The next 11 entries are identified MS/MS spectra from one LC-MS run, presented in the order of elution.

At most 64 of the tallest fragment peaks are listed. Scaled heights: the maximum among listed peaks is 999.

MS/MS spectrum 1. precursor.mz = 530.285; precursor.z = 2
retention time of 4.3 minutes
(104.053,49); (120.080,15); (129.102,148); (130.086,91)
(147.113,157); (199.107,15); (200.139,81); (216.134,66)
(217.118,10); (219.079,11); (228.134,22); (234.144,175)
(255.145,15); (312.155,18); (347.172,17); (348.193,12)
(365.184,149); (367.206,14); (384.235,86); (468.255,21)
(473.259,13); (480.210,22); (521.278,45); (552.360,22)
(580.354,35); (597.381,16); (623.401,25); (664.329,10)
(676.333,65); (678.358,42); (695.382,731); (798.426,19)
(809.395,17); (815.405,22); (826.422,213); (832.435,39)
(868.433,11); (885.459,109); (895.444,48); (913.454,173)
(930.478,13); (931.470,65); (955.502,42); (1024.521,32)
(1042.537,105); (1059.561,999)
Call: NIRPVDMSK - near certain, 99%
Modified residues: none | Elemental formula: C44H78N14O14S | Intensity explained: 91%
Assignments: 147.113 -> y1, 234.144 -> y2, 365.184 -> y3, 480.210 -> y4, 676.333 -> y6, 832.435 -> y7, 473.259 -> y8 2+, 228.134 -> b2, 384.235 -> b3, 580.354 -> b5, 695.382 -> b6, 348.193 -> b6 2+, 826.422 -> b7, 913.454 -> b8, 129.102 -> y1-H2O, 130.086 -> y1-NH3, 216.134 -> y2-H2O, 217.118 -> y2-NH3, 347.172 -> y3-H2O, 815.405 -> y7-NH3, 367.206 -> b3-NH3, 678.358 -> b6-NH3, 809.395 -> b7-NH3, 895.444 -> b8-H2O, 200.139 -> a2, 552.360 -> a5, 798.426 -> a7, 885.459 -> a8, 521.278 -> prec-H2O 2+, 1059.561 -> prec, 219.079 -> int(MS), 312.155 -> int(PVD), 468.255 -> int(RPVD), 104.053 -> Imm-M

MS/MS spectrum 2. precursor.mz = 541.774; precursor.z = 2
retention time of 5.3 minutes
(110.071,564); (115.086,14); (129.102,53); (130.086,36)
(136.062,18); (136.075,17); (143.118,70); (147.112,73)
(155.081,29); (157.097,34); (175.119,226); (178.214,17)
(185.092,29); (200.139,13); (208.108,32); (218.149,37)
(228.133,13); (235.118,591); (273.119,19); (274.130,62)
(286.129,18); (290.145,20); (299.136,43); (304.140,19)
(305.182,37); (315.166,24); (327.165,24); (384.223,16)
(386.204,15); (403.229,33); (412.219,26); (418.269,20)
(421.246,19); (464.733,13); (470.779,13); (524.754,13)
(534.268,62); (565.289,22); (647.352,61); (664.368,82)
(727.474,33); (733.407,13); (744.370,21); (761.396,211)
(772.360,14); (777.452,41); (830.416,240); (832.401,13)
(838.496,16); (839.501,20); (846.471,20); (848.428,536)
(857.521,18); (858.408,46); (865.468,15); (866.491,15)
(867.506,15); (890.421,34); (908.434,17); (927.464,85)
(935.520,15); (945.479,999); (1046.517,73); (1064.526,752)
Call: HPSNLMLDR - near certain, 99%
Modified residues: none | Elemental formula: C45H75N15O14S | Intensity explained: 68%
Assignments: 175.119 -> y1, 290.145 -> y2, 403.229 -> y3, 534.268 -> y4, 647.352 -> y5, 761.396 -> y6, 848.428 -> y7, 945.479 -> y8, 235.118 -> b2, 908.434 -> b8, 273.119 -> y2-NH3, 386.204 -> y3-NH3, 744.370 -> y6-NH3, 830.416 -> y7-H2O, 927.464 -> y8-H2O, 464.733 -> y8-NH3 2+, 304.140 -> b3-H2O, 890.421 -> b8-H2O, 157.097 -> int(PS-CO), 185.092 -> int(PS), 200.139 -> int(NL-CO), 228.133 -> int(NL), 299.136 -> int(PSN), 315.166 -> int(SNL), 412.219 -> int(PSNL), 110.071 -> Imm-H

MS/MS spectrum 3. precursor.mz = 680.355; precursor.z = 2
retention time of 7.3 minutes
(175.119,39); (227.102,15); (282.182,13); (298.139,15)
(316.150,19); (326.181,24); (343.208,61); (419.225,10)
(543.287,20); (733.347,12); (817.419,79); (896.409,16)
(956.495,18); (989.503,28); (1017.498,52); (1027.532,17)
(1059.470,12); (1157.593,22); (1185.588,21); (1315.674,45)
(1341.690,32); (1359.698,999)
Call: [+42.0106]-TTAARPTFEPAR - very likely, 90%
Modified residues: acetylation on the N-terminus | Elemental formula: C59H94N18O19 | Intensity explained: 91%
Assignments: 175.119 -> y1, 343.208 -> y3, 817.419 -> y7, 316.150 -> b3, 543.287 -> b5, 1017.498 -> b9, 1185.588 -> b11, 326.181 -> y3-NH3, 956.495 -> y8-NH3, 1027.532 -> y9-NH3, 227.102 -> b2-H2O, 298.139 -> b3-H2O, 989.503 -> a9, 1157.593 -> a11, 1359.698 -> prec

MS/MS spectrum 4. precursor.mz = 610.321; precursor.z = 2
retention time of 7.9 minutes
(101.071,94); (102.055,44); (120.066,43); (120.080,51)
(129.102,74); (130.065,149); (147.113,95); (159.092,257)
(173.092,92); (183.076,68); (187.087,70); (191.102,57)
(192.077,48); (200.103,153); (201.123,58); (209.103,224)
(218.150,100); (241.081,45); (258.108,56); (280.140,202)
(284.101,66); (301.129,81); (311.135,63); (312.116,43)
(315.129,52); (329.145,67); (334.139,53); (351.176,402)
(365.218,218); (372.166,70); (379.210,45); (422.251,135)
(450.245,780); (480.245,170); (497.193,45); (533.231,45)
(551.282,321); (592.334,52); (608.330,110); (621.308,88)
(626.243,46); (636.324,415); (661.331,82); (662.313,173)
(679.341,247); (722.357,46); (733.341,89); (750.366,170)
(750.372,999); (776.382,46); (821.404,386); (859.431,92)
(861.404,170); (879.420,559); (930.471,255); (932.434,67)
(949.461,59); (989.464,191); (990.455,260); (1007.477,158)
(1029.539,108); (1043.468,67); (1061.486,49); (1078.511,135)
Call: KLQSC[+57.0215]LEAVAT - very likely, 90%
Modified residues: carbamidomethylation on C5 | Elemental formula: C51H90N14O18S | Intensity explained: 8%
Assignments: 120.066 -> y1, 191.102 -> y2, 859.431 -> b7, 930.471 -> b8, 1029.539 -> b9, 102.055 -> y1-H2O, 173.092 -> y2-H2O, 101.071 -> Imm-Q

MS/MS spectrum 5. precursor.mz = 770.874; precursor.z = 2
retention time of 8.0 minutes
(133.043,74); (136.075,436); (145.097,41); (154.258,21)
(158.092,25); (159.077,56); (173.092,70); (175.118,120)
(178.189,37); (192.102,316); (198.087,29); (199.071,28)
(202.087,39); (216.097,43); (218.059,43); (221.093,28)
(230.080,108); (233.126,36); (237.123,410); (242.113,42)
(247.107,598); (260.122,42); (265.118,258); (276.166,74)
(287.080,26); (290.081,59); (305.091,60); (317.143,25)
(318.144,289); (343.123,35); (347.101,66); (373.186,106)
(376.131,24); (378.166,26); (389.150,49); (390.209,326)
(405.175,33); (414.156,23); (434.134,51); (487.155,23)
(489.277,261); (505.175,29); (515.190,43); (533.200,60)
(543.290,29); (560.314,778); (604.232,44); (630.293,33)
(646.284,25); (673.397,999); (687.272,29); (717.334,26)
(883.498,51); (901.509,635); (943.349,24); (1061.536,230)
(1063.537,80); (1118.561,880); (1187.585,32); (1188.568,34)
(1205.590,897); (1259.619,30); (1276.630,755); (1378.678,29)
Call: YTASGC[+57.0215]EVIAVNTR - near certain, 99%
Modified residues: carbamidomethylation on C6 | Elemental formula: C64H105N19O23S | Intensity explained: 89%
Assignments: 175.118 -> y1, 276.166 -> y2, 390.209 -> y3, 489.277 -> y4, 560.314 -> y5, 673.397 -> y6, 901.509 -> y8, 1061.536 -> y9, 1118.561 -> y10, 1205.590 -> y11, 1276.630 -> y12, 265.118 -> b2, 158.092 -> y1-NH3, 373.186 -> y3-NH3, 543.290 -> y5-NH3, 883.498 -> y8-H2O, 1187.585 -> y11-H2O, 1188.568 -> y11-NH3, 247.107 -> b2-H2O, 318.144 -> b3-H2O, 405.175 -> b4-H2O, 237.123 -> a2, 145.097 -> int(TA-CO), 159.077 -> int(AS), 173.092 -> int(TA), 198.087 -> int(NT-H2O), 216.097 -> int(NT), 218.059 -> int(GC[+57.0215]), 242.113 -> int(TAS-H2O), 260.122 -> int(TAS), 287.080 -> int(SGC[+57.0215]-H2O), 290.081 -> int(C[+57.0215]E), 305.091 -> int(SGC[+57.0215]), 317.143 -> int(TASG), 347.101 -> int(GC[+57.0215]E), 376.131 -> int(ASGC[+57.0215]), 389.150 -> int(C[+57.0215]EV), 434.134 -> int(SGC[+57.0215]E), 133.043 -> Imm-C(cam), 136.075 -> Imm-Y

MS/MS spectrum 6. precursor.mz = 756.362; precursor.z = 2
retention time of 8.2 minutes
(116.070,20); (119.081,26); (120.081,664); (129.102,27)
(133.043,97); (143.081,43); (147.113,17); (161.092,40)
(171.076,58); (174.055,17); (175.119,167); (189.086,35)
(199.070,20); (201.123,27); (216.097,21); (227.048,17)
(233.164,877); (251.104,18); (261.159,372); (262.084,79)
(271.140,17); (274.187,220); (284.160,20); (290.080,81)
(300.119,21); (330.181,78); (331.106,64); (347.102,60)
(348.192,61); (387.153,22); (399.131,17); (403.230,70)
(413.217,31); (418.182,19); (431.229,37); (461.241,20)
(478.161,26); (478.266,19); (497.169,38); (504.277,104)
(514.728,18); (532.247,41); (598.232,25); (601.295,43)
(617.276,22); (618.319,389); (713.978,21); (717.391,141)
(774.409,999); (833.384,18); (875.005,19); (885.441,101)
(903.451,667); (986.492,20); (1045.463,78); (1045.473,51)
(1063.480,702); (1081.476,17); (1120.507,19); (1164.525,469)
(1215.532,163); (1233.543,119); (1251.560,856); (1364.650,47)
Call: FLSTC[+57.0215]EGVNTEVR - near certain, 99%
Modified residues: carbamidomethylation on C5 | Elemental formula: C63H102N18O23S | Intensity explained: 90%
Assignments: 175.119 -> y1, 274.187 -> y2, 403.230 -> y3, 504.277 -> y4, 618.319 -> y5, 717.391 -> y6, 774.409 -> y7, 903.451 -> y8, 1063.480 -> y9, 532.247 -> y9 2+, 1164.525 -> y10, 1251.560 -> y11, 1364.650 -> y12, 261.159 -> b2, 348.192 -> b3, 601.295 -> y5-NH3, 885.441 -> y8-H2O, 1045.473 -> y9-H2O, 1233.543 -> y11-H2O, 617.276 -> y11-H2O 2+, 330.181 -> b3-H2O, 431.229 -> b4-H2O, 233.164 -> a2, 161.092 -> int(ST-CO), 171.076 -> int(ST-H2O), 189.086 -> int(ST), 201.123 -> int(LS), 216.097 -> int(NT), 262.084 -> int(TC[+57.0215]), 271.140 -> int(GVN), 290.080 -> int(C[+57.0215]E), 347.102 -> int(C[+57.0215]EG), 478.161 -> int(STC[+57.0215]E), 120.081 -> Imm-F, 133.043 -> Imm-C(cam)

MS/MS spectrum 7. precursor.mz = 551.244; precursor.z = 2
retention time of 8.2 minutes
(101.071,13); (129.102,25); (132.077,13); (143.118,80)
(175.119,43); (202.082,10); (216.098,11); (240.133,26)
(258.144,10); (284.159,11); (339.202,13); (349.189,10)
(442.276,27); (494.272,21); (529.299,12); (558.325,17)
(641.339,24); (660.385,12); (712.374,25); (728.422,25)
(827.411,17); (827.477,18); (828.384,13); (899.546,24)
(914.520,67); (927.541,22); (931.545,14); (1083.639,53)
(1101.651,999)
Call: NC[+57.0215]DAFFTAR - very likely, 90%
Modified residues: carbamidomethylation on C2 | Elemental formula: C47H68N14O15S | Intensity explained: 8%
Assignments: 175.119 -> y1, 494.272 -> y4, 641.339 -> y5, 712.374 -> y6, 827.411 -> y7

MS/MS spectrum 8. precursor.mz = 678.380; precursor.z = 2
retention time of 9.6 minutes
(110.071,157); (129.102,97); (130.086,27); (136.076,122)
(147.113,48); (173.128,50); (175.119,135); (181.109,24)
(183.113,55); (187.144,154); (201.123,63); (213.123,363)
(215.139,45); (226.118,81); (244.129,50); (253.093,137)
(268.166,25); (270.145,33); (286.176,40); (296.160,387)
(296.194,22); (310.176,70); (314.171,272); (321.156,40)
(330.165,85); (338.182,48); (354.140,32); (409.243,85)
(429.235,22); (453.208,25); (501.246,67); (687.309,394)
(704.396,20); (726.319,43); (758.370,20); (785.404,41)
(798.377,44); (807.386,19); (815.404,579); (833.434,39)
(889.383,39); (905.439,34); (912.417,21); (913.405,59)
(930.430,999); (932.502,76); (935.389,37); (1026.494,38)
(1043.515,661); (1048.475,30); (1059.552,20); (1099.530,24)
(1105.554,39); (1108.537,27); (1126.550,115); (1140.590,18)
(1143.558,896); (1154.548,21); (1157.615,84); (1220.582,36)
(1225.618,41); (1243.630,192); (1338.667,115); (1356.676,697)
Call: VVPQVETVDTLR - very likely, 90%
Modified residues: none | Elemental formula: C59H102N16O20 | Intensity explained: 5%
Assignments: 175.119 -> y1, 704.396 -> y6, 833.434 -> y7, 932.502 -> y8, 1157.615 -> y10, 296.194 -> b3, 1140.590 -> y10-NH3

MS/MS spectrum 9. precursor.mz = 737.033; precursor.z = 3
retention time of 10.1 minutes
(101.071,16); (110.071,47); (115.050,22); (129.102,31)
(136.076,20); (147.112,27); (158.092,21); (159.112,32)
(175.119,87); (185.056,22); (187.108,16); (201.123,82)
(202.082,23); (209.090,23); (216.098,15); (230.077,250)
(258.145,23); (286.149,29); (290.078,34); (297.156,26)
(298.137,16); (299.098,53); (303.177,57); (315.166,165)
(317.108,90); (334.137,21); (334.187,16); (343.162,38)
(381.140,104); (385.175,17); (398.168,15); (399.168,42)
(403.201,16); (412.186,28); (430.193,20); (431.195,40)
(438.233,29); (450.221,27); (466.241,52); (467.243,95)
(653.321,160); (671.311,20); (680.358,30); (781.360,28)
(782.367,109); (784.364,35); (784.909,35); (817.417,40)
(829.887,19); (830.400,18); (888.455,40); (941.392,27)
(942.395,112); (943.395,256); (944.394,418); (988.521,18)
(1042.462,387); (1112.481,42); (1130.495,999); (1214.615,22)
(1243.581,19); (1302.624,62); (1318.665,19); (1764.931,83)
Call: DNSQPVHLESTIAHEIYQK - near certain, 99%
Modified residues: none | Elemental formula: C96H149N27O33 | Intensity explained: 18%
Assignments: 147.112 -> y1, 438.233 -> y3, 680.358 -> y5, 817.417 -> y6, 888.455 -> y7, 1318.665 -> y11, 784.909 -> y13 2+, 1764.931 -> y15, 230.077 -> b2, 317.108 -> b3, 829.887 -> b15 2+, 129.102 -> y1-H2O, 258.145 -> y2-NH3, 299.098 -> b3-H2O, 202.082 -> a2, 101.071 -> Imm-Q, 110.071 -> Imm-H, 136.076 -> Imm-Y

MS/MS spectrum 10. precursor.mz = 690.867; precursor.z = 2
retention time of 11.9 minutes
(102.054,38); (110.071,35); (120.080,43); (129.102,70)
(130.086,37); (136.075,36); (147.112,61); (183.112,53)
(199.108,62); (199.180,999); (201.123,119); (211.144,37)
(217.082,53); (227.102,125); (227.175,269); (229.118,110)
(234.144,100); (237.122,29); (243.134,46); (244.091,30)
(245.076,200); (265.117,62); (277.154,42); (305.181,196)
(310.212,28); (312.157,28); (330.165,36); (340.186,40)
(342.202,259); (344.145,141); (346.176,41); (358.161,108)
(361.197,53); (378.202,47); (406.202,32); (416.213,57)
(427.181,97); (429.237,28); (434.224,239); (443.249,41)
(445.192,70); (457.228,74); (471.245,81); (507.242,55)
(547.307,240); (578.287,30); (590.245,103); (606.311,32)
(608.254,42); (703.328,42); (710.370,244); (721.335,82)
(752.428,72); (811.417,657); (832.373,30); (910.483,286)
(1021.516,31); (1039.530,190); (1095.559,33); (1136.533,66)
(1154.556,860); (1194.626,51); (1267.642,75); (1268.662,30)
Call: LLDEVTYLEASK - near certain, 99%
Modified residues: none | Elemental formula: C62H101N13O22 | Intensity explained: 83%
Assignments: 147.112 -> y1, 234.144 -> y2, 305.181 -> y3, 434.224 -> y4, 547.307 -> y5, 710.370 -> y6, 811.417 -> y7, 910.483 -> y8, 1039.530 -> y9, 1154.556 -> y10, 1267.642 -> y11, 227.175 -> b2, 342.202 -> b3, 471.245 -> b4, 129.102 -> y1-H2O, 130.086 -> y1-NH3, 416.213 -> y4-H2O, 1021.516 -> y9-H2O, 199.180 -> a2, 443.249 -> a4, 183.112 -> int(VT-H2O), 201.123 -> int(VT), 217.082 -> int(DE-CO), 229.118 -> int(LD), 237.122 -> int(TY-CO), 243.134 -> int(LE), 245.076 -> int(DE), 265.117 -> int(TY), 277.154 -> int(YL), 312.157 -> int(EVT-H2O), 330.165 -> int(EVT), 344.145 -> int(DEV), 358.161 -> int(LDE), 378.202 -> int(TYL), 445.192 -> int(DEVT), 457.228 -> int(LDEV), 507.242 -> int(TYLE), 102.054 -> Imm-E, 136.075 -> Imm-Y

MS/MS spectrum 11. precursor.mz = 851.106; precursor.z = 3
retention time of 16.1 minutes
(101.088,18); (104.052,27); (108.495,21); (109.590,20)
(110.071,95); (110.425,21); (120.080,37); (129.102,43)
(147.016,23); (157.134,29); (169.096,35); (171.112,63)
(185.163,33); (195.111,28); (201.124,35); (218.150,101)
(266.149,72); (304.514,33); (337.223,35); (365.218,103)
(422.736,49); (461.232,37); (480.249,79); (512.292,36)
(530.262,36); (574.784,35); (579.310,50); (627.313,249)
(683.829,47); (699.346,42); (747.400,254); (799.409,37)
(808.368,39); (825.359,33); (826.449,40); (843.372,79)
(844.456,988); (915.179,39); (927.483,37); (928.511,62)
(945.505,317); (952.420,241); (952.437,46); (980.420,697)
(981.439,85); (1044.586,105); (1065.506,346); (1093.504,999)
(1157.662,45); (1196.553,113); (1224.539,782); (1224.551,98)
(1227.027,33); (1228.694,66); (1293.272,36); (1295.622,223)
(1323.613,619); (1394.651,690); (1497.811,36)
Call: GDLSGHFEHLMVALVTPPAVFDAK - near certain, 98%
Modified residues: none | Elemental formula: C117H179N29O33S | Intensity explained: 79%
Assignments: 218.150 -> y2, 480.249 -> y4, 579.310 -> y5, 747.400 -> y7, 844.456 -> y8, 422.736 -> y8 2+, 945.505 -> y9, 1044.586 -> y10, 1157.662 -> y11, 1228.694 -> y12, 843.372 -> b8, 980.420 -> b9, 1093.504 -> b10, 1224.551 -> b11, 1323.613 -> b12, 1394.651 -> b13, 129.102 -> y1-H2O, 201.124 -> y2-NH3, 826.449 -> y8-H2O, 927.483 -> y9-H2O, 825.359 -> b8-H2O, 1065.506 -> a10, 1196.553 -> a11, 1295.622 -> a12, 169.096 -> int(PA), 171.112 -> int(VA), 195.111 -> int(PP), 266.149 -> int(PPA), 365.218 -> int(PPAV), 530.262 -> int(PAVFD), 627.313 -> int(PPAVFD), 104.052 -> Imm-M, 110.071 -> Imm-H, 120.080 -> Imm-F

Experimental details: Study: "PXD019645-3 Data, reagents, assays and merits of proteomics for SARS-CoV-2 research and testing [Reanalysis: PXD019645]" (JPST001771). Conditions of this sample: material: cells. The protease used was trypsin. Data were collected on Orbitrap Fusion Lumos.